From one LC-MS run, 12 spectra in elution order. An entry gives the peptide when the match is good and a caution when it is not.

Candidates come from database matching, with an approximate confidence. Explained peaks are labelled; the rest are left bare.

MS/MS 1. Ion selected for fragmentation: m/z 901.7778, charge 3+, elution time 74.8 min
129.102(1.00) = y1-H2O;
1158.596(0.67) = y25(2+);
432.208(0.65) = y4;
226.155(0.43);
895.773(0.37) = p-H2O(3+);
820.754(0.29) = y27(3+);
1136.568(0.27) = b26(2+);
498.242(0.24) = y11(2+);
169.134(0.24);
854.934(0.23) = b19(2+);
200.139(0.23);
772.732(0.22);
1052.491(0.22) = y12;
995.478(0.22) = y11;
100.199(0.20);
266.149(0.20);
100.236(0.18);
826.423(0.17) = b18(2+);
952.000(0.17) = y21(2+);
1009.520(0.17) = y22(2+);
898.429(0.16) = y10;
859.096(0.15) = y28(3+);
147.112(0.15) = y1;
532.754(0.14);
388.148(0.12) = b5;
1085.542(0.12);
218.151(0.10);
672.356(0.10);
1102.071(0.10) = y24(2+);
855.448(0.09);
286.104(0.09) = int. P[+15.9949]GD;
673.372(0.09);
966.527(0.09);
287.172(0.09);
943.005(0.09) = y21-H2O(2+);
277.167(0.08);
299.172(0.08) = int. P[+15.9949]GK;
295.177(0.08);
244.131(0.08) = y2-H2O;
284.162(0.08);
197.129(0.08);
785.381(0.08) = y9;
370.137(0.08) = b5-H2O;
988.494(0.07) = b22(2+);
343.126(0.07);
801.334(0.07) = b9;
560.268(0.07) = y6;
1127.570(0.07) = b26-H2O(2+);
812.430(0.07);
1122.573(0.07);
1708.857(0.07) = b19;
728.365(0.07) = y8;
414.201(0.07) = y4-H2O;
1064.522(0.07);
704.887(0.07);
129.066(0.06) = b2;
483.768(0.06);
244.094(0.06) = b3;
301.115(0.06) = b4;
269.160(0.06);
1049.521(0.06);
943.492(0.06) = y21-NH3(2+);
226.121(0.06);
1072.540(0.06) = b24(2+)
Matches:
1. GADGSP[+15.9949]GKDGVRGLTGPIGPP[+15.9949]GPAGAP[+15.9949]GDK [0.75]

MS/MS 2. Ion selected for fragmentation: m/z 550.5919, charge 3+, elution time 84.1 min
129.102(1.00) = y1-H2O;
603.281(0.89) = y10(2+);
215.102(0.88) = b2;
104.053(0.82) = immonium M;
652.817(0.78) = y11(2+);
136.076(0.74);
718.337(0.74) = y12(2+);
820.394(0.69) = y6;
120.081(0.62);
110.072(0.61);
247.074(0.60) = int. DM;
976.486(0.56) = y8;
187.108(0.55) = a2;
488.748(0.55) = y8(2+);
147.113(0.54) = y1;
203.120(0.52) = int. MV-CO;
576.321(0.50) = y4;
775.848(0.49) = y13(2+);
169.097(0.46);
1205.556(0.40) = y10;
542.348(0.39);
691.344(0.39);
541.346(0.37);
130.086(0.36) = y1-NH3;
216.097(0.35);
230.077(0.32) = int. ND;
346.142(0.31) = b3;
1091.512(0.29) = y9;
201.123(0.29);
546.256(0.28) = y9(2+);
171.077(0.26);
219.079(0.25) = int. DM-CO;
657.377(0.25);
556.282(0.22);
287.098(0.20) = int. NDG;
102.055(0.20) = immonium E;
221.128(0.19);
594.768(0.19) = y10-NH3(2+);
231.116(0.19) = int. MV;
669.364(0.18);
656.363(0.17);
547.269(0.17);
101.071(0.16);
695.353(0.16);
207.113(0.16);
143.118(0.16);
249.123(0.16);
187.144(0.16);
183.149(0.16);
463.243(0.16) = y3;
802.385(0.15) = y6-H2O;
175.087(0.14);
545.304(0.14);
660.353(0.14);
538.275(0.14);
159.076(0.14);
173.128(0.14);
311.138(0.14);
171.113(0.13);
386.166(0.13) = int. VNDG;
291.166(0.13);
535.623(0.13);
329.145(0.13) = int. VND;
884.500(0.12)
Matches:
1. VDMVNDGVEDLRC[+57.0215]K [0.99]
Chemical formula: C66H112N20O25S2
Precursor mass error: -0.6 ppm
Bond coverage: 10 of 13
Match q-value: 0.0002
Taxon: Homo sapiens
Cleavage: one end was not made by the enzyme
Order not fixed by the main ion series: G7-V8, E9-D10, R12-C13

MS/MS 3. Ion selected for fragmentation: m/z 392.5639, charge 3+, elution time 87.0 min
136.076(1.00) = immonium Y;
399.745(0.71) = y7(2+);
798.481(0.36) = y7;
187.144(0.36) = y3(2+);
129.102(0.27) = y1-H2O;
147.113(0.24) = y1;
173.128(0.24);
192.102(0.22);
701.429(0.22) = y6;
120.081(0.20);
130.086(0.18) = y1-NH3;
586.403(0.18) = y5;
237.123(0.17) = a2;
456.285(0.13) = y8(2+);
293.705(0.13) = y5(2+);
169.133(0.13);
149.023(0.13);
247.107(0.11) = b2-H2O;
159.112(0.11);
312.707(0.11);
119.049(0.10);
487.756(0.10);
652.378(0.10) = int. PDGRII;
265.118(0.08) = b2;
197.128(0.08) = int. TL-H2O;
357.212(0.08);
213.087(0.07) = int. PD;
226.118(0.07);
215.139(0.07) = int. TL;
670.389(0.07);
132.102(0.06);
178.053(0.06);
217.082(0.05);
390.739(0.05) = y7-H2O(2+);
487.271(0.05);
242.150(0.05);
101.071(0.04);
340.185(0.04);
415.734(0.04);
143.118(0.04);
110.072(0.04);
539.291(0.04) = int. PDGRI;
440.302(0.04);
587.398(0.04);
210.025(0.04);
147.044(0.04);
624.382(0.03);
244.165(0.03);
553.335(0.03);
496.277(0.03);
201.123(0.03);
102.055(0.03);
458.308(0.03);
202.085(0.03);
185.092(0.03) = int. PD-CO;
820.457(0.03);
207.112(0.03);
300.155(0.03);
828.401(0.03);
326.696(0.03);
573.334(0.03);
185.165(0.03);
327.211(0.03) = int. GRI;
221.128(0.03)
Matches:
1. YTLPDGRIIK [0.99]
Chemical formula: C54H90N14O15
Precursor mass error: -1.0 ppm
Bond coverage: 6 of 9
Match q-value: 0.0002
Taxon: Homo sapiens
Cleavage: one end was not made by the enzyme
Order not fixed by the main ion series: Y1-T2, G6-R7

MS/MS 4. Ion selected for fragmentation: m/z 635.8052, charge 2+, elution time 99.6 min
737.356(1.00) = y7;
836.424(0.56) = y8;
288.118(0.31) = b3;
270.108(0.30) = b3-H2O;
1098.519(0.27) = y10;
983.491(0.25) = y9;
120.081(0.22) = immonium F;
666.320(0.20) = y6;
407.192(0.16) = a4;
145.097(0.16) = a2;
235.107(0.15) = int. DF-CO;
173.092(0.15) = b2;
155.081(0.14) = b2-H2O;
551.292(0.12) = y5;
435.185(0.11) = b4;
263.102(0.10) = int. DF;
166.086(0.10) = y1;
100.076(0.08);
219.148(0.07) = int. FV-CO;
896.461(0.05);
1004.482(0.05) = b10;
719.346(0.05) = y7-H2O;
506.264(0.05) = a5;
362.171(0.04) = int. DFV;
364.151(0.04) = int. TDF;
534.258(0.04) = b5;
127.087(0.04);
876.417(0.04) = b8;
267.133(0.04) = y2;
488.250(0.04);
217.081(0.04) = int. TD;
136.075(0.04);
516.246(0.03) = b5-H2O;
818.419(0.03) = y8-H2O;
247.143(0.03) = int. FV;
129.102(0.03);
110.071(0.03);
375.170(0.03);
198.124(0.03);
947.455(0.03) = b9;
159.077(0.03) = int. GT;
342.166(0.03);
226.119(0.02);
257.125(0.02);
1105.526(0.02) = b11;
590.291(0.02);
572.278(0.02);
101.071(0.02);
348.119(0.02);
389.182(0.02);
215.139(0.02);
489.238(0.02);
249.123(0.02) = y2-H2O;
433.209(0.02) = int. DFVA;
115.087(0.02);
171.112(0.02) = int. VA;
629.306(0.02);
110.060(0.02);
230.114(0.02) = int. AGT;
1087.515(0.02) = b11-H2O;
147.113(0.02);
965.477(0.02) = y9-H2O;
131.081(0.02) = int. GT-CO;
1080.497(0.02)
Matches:
1. ATDFVADRAGTF [0.99]
Chemical formula: C56H83N15O19
Precursor mass error: -2.5 ppm
Bond coverage: 10 of 11
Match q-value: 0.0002
Taxon: Homo sapiens
Cleavage: one end was not made by the enzyme
Order not fixed by the main ion series: A1-T2

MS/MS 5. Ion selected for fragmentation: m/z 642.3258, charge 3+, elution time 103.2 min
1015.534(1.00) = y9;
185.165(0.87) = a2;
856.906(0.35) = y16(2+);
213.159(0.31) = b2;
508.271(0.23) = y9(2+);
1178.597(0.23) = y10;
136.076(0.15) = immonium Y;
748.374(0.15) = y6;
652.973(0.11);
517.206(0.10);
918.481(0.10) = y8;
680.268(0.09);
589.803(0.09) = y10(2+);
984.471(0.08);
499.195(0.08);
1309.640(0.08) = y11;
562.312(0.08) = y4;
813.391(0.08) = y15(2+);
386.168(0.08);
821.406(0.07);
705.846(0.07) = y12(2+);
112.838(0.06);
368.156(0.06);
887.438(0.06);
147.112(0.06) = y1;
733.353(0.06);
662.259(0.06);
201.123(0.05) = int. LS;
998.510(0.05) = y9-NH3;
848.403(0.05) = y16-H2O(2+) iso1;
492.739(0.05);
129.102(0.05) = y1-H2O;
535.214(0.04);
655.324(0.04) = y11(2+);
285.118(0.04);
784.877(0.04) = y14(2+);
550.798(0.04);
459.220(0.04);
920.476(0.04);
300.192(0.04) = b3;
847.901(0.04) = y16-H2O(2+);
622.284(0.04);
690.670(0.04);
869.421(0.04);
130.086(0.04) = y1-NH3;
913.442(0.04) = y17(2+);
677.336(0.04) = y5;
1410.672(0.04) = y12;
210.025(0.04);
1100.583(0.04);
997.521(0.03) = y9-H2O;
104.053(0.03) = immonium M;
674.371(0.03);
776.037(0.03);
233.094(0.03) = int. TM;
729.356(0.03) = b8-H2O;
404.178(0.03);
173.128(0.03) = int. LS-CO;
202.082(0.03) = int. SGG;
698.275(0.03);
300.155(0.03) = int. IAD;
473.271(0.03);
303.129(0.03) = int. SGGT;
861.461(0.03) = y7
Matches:
1. VLSGGTTMYPGIADRMQK [0.99]
Chemical formula: C82H137N23O26S2
Precursor mass error: +0.5 ppm
Bond coverage: 14 of 17
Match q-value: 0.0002
Cleavage: one end was not made by the enzyme
Order not fixed by the main ion series: G5-T6, R15-Q17

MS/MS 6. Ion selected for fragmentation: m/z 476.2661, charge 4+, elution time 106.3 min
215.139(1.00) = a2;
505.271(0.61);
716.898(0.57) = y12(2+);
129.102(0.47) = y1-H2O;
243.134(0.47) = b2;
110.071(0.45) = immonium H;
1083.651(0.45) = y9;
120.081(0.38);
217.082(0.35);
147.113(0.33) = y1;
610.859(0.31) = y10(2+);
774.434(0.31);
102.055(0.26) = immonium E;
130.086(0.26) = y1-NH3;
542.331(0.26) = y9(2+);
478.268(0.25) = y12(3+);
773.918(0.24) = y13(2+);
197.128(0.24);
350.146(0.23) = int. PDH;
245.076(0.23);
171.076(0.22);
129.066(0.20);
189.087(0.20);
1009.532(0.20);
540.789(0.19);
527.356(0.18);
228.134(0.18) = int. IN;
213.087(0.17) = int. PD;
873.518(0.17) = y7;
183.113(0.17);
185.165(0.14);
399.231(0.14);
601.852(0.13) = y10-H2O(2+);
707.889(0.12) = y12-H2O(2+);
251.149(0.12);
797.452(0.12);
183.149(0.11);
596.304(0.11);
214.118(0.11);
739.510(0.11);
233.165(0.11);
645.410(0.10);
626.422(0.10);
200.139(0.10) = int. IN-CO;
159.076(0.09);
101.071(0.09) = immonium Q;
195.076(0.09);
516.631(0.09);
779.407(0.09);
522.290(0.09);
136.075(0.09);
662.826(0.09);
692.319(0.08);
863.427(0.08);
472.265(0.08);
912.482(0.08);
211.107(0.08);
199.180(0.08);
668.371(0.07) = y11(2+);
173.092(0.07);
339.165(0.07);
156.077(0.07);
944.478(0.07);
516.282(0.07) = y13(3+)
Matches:
1. LEINPDHPIVETLRQK [0.99]
Chemical formula: C84H140N24O26
Precursor mass error: -0.9 ppm
Bond coverage: 8 of 15
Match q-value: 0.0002
Taxon: Homo sapiens
Cleavage: one end was not made by the enzyme
Order not fixed by the main ion series: L1-E2, P8-I9, V10-Q15

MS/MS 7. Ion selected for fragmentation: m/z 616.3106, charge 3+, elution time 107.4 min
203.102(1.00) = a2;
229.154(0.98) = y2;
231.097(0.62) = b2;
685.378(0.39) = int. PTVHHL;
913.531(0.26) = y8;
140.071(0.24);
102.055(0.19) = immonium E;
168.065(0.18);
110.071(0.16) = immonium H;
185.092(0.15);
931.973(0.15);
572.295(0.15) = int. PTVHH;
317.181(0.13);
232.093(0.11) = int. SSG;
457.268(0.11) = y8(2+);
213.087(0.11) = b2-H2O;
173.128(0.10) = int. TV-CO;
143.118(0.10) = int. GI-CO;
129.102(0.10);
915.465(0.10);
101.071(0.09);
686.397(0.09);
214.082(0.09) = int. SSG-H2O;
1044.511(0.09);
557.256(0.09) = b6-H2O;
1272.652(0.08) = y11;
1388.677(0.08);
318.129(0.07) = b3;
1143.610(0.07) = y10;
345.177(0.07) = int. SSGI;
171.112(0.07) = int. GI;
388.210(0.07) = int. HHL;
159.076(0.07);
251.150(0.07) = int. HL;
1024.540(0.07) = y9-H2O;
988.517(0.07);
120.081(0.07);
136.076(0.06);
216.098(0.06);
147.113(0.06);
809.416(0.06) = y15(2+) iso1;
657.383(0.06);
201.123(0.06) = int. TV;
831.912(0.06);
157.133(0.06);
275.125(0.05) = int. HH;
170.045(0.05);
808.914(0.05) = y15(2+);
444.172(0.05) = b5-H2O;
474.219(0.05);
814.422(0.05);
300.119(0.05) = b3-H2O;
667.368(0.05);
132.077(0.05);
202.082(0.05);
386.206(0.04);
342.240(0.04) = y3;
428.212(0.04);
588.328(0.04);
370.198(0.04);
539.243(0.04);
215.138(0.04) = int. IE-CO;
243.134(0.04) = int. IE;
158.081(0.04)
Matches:
1. TESSGIETEPTVHHLPL [0.90]
Chemical formula: C80H127N21O29
Precursor mass error: -0.5 ppm
Bond coverage: 7 of 16
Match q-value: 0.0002
Taxon: Homo sapiens
Cleavage: one end was not made by the enzyme
Order not fixed by the main ion series: T1-E2, S4-I6, T8-E9, P10-H14, P16-L17

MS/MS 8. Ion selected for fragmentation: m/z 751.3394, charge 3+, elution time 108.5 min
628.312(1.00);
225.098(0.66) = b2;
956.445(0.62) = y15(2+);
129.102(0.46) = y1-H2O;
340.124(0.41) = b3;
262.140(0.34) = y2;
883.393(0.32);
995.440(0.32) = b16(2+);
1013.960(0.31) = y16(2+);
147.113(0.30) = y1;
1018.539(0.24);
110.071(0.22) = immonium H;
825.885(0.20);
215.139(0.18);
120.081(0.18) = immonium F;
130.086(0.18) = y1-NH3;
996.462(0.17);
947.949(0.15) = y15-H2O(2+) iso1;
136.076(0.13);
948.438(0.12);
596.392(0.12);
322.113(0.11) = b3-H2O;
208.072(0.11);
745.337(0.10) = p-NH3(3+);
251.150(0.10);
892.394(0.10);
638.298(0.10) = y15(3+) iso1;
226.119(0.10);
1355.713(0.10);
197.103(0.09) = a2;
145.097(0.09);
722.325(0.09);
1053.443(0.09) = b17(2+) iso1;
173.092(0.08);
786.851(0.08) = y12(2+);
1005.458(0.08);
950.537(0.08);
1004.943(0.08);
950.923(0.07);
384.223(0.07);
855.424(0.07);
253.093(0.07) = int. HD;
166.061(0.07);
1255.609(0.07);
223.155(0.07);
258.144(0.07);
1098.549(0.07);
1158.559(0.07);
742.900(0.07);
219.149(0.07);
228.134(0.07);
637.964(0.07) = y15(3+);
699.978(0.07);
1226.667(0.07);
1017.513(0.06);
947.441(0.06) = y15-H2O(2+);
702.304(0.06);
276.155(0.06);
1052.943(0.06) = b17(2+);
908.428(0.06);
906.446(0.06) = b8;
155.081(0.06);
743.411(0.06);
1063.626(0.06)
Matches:
1. SHDPIEARLRC[+57.0215]FC[+57.0215]MTDDK selected as M+1 [0.90]
Chemical formula: C92H147N29O31S3
Bond coverage: 6 of 17
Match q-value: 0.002
Taxon: Homo sapiens
Order not fixed by the main ion series: S1-H2, P4-E6, A7-R8, L9-D16

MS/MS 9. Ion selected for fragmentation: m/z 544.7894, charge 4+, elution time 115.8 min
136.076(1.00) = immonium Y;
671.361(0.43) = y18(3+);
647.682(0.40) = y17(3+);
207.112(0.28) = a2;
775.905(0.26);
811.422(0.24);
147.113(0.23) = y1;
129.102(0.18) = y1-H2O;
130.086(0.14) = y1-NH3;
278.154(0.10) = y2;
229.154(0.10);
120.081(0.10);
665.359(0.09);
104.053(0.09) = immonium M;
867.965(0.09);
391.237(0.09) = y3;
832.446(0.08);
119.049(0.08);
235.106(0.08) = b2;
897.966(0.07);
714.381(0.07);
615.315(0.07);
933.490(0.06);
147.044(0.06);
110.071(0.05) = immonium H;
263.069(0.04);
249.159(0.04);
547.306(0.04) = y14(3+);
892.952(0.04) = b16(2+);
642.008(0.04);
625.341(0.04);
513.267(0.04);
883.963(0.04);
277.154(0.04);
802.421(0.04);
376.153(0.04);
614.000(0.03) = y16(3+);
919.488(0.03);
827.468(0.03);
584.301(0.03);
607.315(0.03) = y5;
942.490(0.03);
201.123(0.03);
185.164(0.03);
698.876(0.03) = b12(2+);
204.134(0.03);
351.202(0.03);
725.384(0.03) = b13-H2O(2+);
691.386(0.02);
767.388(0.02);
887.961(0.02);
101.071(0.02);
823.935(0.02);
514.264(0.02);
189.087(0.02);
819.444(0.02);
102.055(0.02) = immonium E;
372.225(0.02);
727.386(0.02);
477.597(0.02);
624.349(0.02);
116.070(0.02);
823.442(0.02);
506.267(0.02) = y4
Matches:
1. YATAEIRRHLANATTDLMK selected as M+1 [0.99]
Chemical formula: C93H155N29O29S
Bond coverage: 10 of 18
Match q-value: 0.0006
Taxon: Homo sapiens
Order not fixed by the main ion series: A4-E5, I6-N12, A13-T14

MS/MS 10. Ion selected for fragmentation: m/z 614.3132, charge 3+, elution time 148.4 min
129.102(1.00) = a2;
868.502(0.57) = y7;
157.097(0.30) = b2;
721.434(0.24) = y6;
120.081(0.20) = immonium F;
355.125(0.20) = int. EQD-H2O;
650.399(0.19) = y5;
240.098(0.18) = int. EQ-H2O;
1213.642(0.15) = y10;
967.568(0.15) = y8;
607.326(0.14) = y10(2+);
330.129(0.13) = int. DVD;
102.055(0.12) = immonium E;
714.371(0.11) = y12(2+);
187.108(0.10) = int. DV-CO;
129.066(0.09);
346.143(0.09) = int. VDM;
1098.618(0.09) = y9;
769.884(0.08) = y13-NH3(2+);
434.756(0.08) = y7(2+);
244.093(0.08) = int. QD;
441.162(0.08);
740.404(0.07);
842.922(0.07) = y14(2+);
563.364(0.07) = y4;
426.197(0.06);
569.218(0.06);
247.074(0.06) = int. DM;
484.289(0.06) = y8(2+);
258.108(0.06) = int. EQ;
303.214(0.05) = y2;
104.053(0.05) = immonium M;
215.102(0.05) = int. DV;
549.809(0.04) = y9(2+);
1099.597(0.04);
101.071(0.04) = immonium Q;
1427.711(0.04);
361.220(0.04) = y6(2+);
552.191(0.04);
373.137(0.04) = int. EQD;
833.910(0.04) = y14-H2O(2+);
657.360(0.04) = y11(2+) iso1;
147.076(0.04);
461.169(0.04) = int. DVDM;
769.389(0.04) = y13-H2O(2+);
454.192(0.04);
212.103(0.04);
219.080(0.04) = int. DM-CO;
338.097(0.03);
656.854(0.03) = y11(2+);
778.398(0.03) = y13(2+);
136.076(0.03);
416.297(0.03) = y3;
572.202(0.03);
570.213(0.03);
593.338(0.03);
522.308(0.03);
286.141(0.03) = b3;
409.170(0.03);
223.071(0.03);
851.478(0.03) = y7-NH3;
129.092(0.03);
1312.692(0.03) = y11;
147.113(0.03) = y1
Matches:
1. GVEQDVDMVFASFIRK [0.99]
Chemical formula: C82H129N21O25S
Precursor mass error: -0.6 ppm
Bond coverage: 14 of 15
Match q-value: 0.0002
Taxon: Homo sapiens
Cleavage: one end was not made by the enzyme
Order not fixed by the main ion series: G1-V2

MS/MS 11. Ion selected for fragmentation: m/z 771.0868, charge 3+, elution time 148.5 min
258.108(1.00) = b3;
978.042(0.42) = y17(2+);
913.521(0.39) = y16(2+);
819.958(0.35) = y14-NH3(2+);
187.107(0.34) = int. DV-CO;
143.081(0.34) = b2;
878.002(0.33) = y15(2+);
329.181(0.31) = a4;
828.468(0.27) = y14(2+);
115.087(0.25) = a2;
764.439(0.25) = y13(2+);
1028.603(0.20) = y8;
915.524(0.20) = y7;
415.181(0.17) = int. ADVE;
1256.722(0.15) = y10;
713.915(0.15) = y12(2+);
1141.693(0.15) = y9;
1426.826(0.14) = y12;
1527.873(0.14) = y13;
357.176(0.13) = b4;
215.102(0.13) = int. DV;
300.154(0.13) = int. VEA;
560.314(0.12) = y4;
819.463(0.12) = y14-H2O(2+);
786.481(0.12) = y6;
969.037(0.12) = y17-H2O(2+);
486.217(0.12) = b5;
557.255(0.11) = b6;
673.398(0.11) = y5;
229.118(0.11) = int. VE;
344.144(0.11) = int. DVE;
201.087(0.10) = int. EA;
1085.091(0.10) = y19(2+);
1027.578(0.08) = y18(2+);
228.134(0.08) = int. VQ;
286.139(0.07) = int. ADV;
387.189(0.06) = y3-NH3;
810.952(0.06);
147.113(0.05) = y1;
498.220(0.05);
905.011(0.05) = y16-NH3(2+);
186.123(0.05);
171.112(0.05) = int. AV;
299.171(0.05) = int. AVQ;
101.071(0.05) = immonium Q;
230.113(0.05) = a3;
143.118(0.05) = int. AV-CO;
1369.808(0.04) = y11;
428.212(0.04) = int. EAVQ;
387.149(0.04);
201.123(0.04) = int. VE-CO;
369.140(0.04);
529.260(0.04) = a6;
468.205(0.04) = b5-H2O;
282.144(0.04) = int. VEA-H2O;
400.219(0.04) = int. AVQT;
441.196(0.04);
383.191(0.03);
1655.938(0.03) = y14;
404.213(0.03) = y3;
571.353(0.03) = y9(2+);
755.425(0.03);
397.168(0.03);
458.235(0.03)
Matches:
1. AADVEAVQTGLDLLEILRQEK [0.99]
Chemical formula: C100H171N27O35
Precursor mass error: -2.0 ppm
Bond coverage: 18 of 20
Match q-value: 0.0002
Taxon: Homo sapiens
Cleavage: one end was not made by the enzyme
Order not fixed by the main ion series: Q19-E20

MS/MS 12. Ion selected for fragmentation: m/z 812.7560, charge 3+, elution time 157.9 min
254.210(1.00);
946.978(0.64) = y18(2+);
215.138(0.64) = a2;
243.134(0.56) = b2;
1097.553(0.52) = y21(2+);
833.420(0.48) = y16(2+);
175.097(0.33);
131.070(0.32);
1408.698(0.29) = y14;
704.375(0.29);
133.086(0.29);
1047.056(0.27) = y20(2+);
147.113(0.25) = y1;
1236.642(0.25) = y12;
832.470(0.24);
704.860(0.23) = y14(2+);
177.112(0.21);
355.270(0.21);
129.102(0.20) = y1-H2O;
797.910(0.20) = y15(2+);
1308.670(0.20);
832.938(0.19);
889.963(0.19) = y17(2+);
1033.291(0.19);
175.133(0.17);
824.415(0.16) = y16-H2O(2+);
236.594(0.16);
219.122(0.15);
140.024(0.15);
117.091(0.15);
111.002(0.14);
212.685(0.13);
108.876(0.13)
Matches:
1. IETSINLAWTAGSN[+0.9840]NTRFGIAAK [0.45]
2. IETSINLAWTAGSNN[+0.9840]TRFGIAAK [0.35]
Localization is not certain.

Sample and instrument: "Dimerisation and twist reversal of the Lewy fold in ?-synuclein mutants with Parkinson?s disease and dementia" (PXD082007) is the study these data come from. Organism(s): Homo sapiens. The sample: material: brain; extract: sarkosyl-insoluble fraction; method: label-free LC-MS/MS, Q Exactive Plus. Digestion protease: trypsin. Fragmentation type: HCD.